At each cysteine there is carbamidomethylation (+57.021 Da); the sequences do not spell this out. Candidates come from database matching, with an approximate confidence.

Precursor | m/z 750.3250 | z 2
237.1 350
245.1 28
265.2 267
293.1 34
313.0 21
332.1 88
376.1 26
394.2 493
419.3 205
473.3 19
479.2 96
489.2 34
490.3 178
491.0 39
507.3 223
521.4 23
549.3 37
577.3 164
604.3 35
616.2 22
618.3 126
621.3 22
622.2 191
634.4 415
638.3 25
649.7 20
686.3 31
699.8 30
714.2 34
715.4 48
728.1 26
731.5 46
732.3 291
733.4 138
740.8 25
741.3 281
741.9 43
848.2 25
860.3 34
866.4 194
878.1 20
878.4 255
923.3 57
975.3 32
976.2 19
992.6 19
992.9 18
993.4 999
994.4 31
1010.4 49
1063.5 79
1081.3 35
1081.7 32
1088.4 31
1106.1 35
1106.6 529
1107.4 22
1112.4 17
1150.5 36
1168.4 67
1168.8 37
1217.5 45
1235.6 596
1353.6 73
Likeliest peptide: TYEIDEDGSASGQK
Conf.: almost certain
PTMs: none
Precursor error: -4.6 ppm
Bond coverage: 11 of 13
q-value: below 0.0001
Protein match: Calmodulin (AB1Y20_001329, A0AB34KD48)
Residues: 1701-1714
Residues the ladder does not order: E6-D7, G12-Q13
Peak labels:
- 332.1: y3
- 419.3: y4
- 490.3: y5
- 577.3: y6
- 634.4: y7
- 878.4: y9
- 993.4: y10
- 1106.6: y11
- 1235.6: y12
- 618.3: y12++
- 699.8: y13++
- 265.2: b2
- 394.2: b3
- 507.3: b4
- 622.2: b5
- 866.4: b7
- 923.3: b8
- 1010.4: b9
- 1168.4: b11
- 1353.6: b13
- 473.3: y5-NH3
- 732.3: y8-NH3
- 860.3: y9-H2O
- 1217.5: y12-H2O
- 376.1: b3-H2O
- 489.2: b4-H2O
- 604.3: b5-H2O
- 1063.5: b10-H2O
- 1150.5: b11-H2O
- 237.1: a2
- 479.2: a4
- 741.3: precursor-H2O++
- 994.4: y10 M+1

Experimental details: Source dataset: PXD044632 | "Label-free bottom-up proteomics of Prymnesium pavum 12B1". The sample derives from Prymnesium parvum. Sample conditions: strain: 12B1; material: lyophilized cell pellet; extract: tryptic peptides (urea/SDS lysate). Digested with trypsin. Fragment spectra were generated by CID and measured on Orbitrap Fusion. MS2 resolution: low (0.5 m/z tolerance).